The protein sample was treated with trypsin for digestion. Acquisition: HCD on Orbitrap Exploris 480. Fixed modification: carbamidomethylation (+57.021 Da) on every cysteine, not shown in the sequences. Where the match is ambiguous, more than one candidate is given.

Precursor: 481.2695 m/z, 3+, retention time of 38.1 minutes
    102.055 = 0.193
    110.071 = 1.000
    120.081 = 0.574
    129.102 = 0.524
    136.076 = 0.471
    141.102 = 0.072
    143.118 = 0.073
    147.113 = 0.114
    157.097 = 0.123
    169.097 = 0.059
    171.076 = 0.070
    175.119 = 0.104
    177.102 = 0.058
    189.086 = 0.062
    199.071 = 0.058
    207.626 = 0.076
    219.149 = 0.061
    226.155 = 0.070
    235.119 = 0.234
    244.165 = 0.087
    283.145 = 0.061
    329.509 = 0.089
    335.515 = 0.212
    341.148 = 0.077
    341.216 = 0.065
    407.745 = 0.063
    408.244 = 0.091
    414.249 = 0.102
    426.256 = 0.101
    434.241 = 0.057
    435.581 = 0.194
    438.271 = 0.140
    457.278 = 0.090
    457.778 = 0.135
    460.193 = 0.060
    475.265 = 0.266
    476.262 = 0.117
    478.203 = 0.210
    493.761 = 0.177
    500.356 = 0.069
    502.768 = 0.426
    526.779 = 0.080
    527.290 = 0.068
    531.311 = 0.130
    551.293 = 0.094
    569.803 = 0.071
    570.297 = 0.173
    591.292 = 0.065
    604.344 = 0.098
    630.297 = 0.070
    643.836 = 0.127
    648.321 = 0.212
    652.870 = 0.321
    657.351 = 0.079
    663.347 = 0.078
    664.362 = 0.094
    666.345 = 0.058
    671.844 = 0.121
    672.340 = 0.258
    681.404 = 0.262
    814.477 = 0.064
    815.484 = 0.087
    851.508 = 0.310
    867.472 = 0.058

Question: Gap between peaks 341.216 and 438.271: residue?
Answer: The peaks are 97.055 apart, matching proline (P) with residue mass 97.053.

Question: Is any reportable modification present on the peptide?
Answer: No.

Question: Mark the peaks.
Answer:
ion	m/z
y1 +K	147.113
y2 +P	244.165
y3 +P	341.216
y4 +P	438.271
y6 +SR	681.404
y8 +GI	851.508
y8^2	426.256
y12^2	604.344
y13^2 +P	652.870
y13^3	435.581
b2 +HP	235.119
b5 +ADG	478.203
b6 +I	591.292
b10^2	502.768
b11^2 +P	551.293
y1-H2O	129.102
y2-H2O	226.155
b5-H2O	460.193
b7-H2O	630.297
b10-H2O^2	493.761
prec-H2O^3	475.265
int(PA-CO)	141.102
int(PA)	169.097
int(PADG)	341.148
int(GISR)	414.249
Imm-H	110.071

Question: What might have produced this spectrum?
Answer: HPADGIGISRPPPK (0.99)